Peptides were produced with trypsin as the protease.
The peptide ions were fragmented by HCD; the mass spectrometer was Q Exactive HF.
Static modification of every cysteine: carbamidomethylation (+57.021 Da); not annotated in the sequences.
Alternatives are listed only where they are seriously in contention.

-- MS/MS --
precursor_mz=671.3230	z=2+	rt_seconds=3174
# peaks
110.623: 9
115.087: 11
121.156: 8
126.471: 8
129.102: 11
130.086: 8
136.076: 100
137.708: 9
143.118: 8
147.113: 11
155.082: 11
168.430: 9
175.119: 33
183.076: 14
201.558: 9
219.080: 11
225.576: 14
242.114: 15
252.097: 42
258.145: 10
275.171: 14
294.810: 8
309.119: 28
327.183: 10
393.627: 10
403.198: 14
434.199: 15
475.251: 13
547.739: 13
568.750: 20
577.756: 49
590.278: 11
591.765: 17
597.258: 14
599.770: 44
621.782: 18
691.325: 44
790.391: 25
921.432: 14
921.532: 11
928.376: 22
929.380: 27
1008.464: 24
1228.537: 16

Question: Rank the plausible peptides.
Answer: {"IGYSMVTDAEQK": "99%"}

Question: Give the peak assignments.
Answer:
* 129.102 = y1-H2O
* 130.086 = y1-NH3
* 136.076 = immonium Y
* 143.118 = a2
* 147.113 = y1
* 219.080 = internal SM
* 258.145 = y2-NH3
* 275.171 = y2
* 403.198 = b4-H2O
* 475.251 = y4
* 577.756 = y10-NH3^2
* 590.278 = y5
* 691.325 = y6
* 790.391 = y7
* 921.432 = y8
* 1008.464 = y9

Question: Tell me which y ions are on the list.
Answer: y1, y2, y4, y5, y6, y7, y8 and y9.